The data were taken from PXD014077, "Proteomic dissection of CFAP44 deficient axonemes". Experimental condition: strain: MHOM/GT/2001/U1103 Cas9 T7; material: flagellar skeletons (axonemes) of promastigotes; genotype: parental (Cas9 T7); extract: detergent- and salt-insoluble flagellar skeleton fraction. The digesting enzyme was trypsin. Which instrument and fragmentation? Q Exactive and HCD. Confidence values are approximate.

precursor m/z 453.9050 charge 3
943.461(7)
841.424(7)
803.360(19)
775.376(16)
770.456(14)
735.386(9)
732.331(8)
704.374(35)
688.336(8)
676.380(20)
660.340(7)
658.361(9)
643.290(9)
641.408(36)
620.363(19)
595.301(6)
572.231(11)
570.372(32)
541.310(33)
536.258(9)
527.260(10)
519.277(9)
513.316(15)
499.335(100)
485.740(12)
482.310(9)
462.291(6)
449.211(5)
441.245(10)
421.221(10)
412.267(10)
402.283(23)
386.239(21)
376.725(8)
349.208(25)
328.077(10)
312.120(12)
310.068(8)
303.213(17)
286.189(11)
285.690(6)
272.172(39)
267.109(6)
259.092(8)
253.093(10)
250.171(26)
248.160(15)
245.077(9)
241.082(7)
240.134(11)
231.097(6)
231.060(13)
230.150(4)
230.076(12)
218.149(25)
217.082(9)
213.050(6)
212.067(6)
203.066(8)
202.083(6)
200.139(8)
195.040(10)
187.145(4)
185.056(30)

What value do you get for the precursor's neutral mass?
First m/z − 1.00728, then × 3: 1358.693 Da.

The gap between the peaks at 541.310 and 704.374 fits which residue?
The observed gap, 163.064, agrees with the residue mass of tyrosine (Y), 163.063.

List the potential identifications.
RAIAEYHETAAK
Reliability: near certain

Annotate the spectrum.
  200.139 y2-H2O
  218.149 y2
  412.267 b4
  421.221 b7²⁺
  485.740 b8²⁺
  513.316 a5
  519.277 y5
  527.260 b9-H2O²⁺
  536.258 b9²⁺
  541.310 b5
  676.380 a6
  704.374 b6
  841.424 b7

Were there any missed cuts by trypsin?
Yes, 1; the enzyme did not cut after R1.

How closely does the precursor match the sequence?
By calculation the m/z is 453.9054, which means an error of -0.8 ppm.